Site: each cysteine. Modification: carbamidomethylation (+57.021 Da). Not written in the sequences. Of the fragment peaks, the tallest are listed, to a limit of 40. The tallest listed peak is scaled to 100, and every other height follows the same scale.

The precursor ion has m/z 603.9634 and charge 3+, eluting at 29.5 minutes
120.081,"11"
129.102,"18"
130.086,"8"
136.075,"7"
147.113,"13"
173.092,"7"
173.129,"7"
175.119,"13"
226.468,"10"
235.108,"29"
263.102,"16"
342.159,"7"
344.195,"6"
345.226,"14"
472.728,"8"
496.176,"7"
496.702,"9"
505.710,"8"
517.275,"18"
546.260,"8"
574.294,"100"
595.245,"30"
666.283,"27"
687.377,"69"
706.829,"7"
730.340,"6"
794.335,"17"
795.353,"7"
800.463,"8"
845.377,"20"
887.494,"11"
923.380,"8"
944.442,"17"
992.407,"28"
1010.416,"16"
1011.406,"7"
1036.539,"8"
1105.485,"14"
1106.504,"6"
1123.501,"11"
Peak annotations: y(1) 175.119; y(3) 345.226; y(5) 517.275; y(6) 574.294; y(7) 687.377; y(7)++ 344.195; y(8) 800.463; y(9) 887.494; b(5) 496.176; b(6) 595.245; b(7) 666.283; b(8) 794.335; b(9) 923.380; b(10) 1010.416; b(10)++ 505.710; b(11) 1123.501; b(10)-H2O 992.407; b(10)-H2O++ 496.702; b(11)-H2O 1105.485
Best hit: DDHGAVAQESLIGGDVAR - 99%
Modified residues: none
Calculated monoisotopic mass: 1808.8653 Da
Precursor mass error: +1.7 ppm
Backbone bonds with an ion: 11 of 17
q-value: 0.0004
Neutral mass: 1808.868 Da
Order not fixed by the main ion series: D1-A5, G14-D15, V16-A17

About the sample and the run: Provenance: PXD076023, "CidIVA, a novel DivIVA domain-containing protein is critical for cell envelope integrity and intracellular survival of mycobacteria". Cleaved with trypsin. The mass spectrometer used was orbitrap, with HCD as the fragmentation method.